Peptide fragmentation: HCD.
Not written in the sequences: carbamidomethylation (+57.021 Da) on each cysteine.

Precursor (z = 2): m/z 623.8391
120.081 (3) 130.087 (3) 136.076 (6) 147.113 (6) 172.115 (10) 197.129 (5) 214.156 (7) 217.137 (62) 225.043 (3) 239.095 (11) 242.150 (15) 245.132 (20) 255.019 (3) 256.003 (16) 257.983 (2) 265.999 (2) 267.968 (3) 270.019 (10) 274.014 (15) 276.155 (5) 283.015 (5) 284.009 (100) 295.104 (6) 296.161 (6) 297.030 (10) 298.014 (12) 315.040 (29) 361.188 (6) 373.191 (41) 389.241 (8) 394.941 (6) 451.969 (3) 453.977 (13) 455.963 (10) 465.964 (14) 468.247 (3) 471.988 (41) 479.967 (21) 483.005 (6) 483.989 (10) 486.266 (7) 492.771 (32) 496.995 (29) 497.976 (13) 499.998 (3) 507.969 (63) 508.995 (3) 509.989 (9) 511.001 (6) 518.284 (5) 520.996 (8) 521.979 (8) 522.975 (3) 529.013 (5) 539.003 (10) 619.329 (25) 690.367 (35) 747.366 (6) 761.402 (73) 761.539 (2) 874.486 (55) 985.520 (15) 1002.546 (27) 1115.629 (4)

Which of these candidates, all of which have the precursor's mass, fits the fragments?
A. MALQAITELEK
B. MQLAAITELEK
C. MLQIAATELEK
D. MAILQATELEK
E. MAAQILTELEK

The peptide is MLQIAATELEK (C). In terms of matched b and y ions, the counts are 6 for A, 8 for B, 12 for C, 7 for D and 6 for E.

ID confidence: very strong
Marked peaks: y1-NH3 (130.087) | y1 (147.113) | int(LQ-CO) (214.156) | a2 (217.137) | int(LQ) (242.150) | b2 (245.132) | y2 (276.155) | b3 (373.191) | y3 (389.241) | y9-H2O^2 (492.771) | y4 (518.284) | y5 (619.329) | y6 (690.367) | y7 (761.402) | y8 (874.486) | y9-NH3 (985.520) | y9 (1002.546) | y10 (1115.629)